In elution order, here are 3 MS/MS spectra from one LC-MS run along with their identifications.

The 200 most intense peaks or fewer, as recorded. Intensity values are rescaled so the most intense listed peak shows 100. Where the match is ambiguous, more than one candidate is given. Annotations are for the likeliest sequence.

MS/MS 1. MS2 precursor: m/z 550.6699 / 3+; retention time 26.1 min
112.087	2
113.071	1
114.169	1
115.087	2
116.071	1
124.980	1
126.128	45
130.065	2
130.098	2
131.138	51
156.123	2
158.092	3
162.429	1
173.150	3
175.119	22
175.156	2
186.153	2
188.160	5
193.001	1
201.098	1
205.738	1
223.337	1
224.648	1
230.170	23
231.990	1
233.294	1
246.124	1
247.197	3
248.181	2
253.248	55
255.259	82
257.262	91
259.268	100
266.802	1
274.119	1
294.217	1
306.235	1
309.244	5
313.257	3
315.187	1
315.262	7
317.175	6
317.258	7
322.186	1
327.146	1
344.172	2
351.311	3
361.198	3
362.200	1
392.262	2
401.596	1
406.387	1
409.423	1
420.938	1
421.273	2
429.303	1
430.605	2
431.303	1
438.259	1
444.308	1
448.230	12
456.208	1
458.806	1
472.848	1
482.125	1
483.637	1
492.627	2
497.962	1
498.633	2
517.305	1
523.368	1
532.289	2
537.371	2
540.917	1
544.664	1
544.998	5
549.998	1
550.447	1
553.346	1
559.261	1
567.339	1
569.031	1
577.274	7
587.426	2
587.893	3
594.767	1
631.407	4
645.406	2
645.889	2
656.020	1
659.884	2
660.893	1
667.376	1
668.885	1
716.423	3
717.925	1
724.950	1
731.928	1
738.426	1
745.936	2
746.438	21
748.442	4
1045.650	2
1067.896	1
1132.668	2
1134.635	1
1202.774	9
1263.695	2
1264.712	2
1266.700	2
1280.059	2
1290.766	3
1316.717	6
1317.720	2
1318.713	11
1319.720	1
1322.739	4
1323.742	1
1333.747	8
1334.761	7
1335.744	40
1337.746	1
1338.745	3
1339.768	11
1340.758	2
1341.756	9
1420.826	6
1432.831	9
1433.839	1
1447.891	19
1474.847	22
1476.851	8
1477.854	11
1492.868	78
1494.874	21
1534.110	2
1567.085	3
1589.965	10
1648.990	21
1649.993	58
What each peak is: {"1649.993": "prec", "131.138": "reporter", "126.128": "reporter", "230.170": "intact tag", "175.119": "y1", "448.230": "y3", "1202.774": "b4", "577.274": "y4", "544.998": "prec-NH3+++", "158.092": "y1-NH3", "361.198": "y2", "537.371": "b3++", "112.087": "imm. R-NH3", "532.289": "y6++", "587.426": "b1", "645.406": "b5++", "344.172": "y2-NH3", "544.664": "prec-H2O+++", "559.261": "y4-H2O", "472.848": "b2++", "294.217": "b1++", "362.200": "y2 M+1"}
Proposed peptide: [+229.1629]-K[+229.1629]K[+229.1629]EESWR
Probability: 90%
Modified residues: a TMT 6/10/11-plex tag on the N-terminus, a TMT 6/10/11-plex tag on K1 and a TMT 6/10/11-plex tag on K2 | Chemical formula: C66[13C]12H127N16[15N]3O19 | Theoretical neutral mass: 1648.9869 Da | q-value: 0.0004 | Precursor neutral mass: 1648.988 Da

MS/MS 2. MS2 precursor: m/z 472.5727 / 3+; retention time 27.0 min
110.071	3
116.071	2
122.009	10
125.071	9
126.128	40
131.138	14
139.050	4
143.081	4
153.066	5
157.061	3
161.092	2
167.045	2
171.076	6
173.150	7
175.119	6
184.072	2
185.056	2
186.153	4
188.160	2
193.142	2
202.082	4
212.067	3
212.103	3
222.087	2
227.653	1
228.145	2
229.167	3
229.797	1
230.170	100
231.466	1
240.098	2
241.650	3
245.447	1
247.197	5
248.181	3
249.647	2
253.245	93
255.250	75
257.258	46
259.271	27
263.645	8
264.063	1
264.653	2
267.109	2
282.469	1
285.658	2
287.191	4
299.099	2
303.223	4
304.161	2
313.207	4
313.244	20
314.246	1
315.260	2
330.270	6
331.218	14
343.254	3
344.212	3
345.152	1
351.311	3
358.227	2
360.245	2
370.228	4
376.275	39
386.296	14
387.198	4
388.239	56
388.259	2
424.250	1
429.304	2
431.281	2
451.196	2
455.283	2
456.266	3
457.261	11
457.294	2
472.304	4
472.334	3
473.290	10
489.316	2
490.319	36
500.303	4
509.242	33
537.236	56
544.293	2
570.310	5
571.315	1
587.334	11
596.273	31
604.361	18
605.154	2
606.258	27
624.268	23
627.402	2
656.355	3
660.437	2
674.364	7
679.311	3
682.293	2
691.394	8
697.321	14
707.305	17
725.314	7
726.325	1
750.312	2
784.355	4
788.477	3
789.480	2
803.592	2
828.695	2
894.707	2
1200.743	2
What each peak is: {"230.170": "intact tag", "537.236": "b3", "388.239": "b2", "126.128": "reporter", "376.275": "y1", "490.319": "y2", "509.242": "a3", "596.273": "a4", "606.258": "b4-H2O", "624.268": "b4", "604.361": "y3", "707.305": "b5-H2O", "697.321": "a5", "331.218": "b1", "131.138": "reporter", "587.334": "y3-NH3", "691.394": "y4", "674.364": "y4-NH3", "725.314": "b5", "303.223": "a1", "370.228": "b2-H2O", "360.245": "a2", "726.325": "b5 M+1"}
Proposed peptide: [+229.1629]-TGC[+45.9877]STSNNK[+229.1629]
Probability: 90%
Taxon: Pisum sativum | Precursor neutral mass: 1414.696 Da

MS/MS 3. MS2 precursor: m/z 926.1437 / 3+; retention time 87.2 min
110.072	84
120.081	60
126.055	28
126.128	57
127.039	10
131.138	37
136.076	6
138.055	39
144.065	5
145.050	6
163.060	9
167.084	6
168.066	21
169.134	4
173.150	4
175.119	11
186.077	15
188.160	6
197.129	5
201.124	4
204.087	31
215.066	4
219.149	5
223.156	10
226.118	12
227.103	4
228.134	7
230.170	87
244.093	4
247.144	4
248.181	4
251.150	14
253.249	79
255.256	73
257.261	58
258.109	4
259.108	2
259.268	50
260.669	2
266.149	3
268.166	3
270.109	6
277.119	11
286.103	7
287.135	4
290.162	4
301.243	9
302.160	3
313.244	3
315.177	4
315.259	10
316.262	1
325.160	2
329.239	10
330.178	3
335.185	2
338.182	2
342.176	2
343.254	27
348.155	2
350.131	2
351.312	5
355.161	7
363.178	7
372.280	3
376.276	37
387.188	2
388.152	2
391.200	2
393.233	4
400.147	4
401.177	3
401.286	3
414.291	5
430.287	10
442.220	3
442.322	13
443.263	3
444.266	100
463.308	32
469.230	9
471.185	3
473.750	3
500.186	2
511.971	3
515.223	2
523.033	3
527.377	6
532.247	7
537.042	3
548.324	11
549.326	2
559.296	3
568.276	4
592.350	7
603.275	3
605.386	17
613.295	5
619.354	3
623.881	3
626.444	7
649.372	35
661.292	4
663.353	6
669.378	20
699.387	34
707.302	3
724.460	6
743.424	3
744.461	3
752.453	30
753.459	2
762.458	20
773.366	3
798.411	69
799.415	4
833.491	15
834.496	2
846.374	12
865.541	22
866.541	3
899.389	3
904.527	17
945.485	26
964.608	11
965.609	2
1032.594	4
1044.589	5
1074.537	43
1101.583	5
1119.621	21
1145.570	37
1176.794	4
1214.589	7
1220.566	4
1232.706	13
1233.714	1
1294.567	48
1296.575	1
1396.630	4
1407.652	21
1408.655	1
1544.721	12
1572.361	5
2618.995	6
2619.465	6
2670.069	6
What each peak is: {"444.266": "b2", "230.170": "intact tag", "110.072": "imm. H", "120.081": "imm. F", "126.128": "reporter", "1294.567": "b9", "1074.537": "b7", "1145.570": "b8", "376.276": "y1", "131.138": "reporter", "649.372": "y4", "463.308": "y2", "945.485": "b6", "1407.652": "b10", "1119.621": "y9", "762.458": "y5", "669.378": "b4", "904.527": "y7", "833.491": "y6", "251.150": "internal IH", "1232.706": "y10", "1544.721": "b11", "226.118": "internal PQ", "277.119": "internal EF", "223.156": "y2-H2O++", "329.239": "b1", "301.243": "a1", "592.350": "y3", "355.161": "internal PQE", "287.135": "internal SQA", "201.124": "internal LS", "1032.594": "y8", "258.109": "internal QE", "400.147": "internal C[+45.9877]IH", "471.185": "internal AC[+45.9877]IH", "338.182": "internal HLS", "387.188": "internal LGES", "348.155": "internal FEA", "834.496": "y6 M+1", "259.108": "internal EF-H2O", "1233.714": "y10 M+1", "1408.655": "b10 M+1"}
Proposed peptide: [+229.1629]-VDPQEFEAC[+45.9877]IHLSQAALGESK[+229.1629]
Probability: 90%
Taxon: Pisum sativum | Precursor neutral mass: 2775.409 Da

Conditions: This one is from Lathyrus oleraceus subsp. oleraceus. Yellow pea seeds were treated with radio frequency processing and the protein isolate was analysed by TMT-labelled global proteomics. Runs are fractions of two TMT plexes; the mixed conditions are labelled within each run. Sample conditions: material: seed protein isolate. Digestion of the proteins employed trypsin. Tandem mass spectra were obtained on Q Exactive.